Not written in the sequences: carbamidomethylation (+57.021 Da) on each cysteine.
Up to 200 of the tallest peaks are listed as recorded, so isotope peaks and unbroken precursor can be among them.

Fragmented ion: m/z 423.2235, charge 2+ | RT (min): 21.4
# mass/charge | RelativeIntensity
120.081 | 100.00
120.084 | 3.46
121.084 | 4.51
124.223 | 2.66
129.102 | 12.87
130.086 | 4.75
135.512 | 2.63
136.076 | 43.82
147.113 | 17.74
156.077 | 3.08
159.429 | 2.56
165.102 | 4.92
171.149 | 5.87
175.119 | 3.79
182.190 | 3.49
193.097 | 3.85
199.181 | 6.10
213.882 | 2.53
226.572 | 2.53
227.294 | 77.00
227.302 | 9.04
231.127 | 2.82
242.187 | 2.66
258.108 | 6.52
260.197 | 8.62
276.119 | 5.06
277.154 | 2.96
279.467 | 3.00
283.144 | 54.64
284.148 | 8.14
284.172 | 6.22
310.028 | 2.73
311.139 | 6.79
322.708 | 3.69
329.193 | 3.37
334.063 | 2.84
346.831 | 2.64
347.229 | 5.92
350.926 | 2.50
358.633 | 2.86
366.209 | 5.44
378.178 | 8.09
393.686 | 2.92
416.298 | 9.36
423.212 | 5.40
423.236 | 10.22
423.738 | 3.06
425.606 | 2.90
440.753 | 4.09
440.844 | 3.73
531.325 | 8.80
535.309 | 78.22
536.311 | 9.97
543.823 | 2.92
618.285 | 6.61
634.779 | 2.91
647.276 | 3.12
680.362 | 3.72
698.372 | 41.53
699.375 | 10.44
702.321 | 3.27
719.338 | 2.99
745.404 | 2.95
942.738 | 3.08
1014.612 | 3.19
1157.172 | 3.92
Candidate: FYSTSLK
Confidence: 0.98
Competing matches: none
Calculated mass: 844.4331 Da
Precursor error: -0.7 ppm
Bond coverage: 5 of 6
Precursor neutral mass: 844.432 Da
Peak assignments:
| m/z | ion |
|---|---|
| 120.081 | imm F |
| 535.309 | y5 |
| 283.144 | a2 |
| 136.076 | imm Y |
| 698.372 | y6 |
| 147.113 | y1 |
| 129.102 | y1-H2O |
| 699.375 | y6 M+1 |
| 536.311 | y5 M+1 |
| 260.197 | y2 |
| 284.148 | a2 M+1 |
| 311.139 | b2 |
| 258.108 | int(STS-H2O) |
| 347.229 | y3 |
| 276.119 | int(STS) |
| 130.086 | y1-NH3 |
| 121.084 | imm F M+1 |
| 680.362 | y6-H2O |
| 242.187 | y2-H2O |

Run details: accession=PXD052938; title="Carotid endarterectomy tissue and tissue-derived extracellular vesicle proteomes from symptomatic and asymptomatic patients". Sample organism: Homo sapiens. Proteins were cut into peptides with trypsin. The measurements used Orbitrap Exploris 480 as the mass spectrometer and HCD for fragmentation.